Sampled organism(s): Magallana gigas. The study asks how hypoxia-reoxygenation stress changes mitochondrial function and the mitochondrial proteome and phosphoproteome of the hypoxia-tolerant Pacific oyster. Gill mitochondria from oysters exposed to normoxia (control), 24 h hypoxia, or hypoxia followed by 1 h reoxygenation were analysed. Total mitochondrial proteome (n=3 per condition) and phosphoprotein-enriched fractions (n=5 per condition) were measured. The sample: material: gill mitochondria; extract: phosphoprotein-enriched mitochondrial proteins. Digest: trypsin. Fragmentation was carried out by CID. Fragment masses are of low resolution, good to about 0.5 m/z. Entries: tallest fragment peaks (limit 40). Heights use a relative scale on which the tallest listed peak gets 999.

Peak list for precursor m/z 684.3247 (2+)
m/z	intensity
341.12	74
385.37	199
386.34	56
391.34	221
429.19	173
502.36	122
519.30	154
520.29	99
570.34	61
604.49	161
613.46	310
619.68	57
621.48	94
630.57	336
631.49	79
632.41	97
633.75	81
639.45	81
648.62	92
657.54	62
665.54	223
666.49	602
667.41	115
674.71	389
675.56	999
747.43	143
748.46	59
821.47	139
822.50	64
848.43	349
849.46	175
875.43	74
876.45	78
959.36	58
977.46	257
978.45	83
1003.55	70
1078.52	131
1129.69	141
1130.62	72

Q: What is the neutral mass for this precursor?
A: 1366.635 Da, from (m/z − 1.00728) × 2.

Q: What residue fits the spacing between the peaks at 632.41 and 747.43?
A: gap=115.02; residue=aspartate (D); residue mass=115.03

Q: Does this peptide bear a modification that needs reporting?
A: None to report.

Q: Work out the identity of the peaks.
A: [(391.34, "y3 or b4"), (502.36, "b5-18 or y4-17"), (519.30, "y4"), (520.29, "b5"), (604.49, "y10-18(2+)"), (613.46, "y10(2+)"), (621.48, "b6"), (632.41, "y5"), (675.56, "p-18(2+)"), (747.43, "y6"), (748.46, "y6 13C"), (821.47, "a8"), (848.43, "y7"), (849.46, "b8"), (977.46, "y8 or b9"), (1078.52, "y9")]

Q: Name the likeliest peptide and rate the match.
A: {"AAFTETDLQSER": "99%"}

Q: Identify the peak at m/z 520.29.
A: Peak at m/z 520.29, assigned b5: the first 5 residues (AAFTE), charge 1+.

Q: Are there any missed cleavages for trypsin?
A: Count: 0.

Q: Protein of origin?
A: Protein FAM73B (A0A8W8KT91), residues 204 to 215 (not unique: other genes encoding it, 1).

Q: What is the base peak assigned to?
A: m/z 675.56 is identified as p-18(2+), representing the whole peptide after loss of water.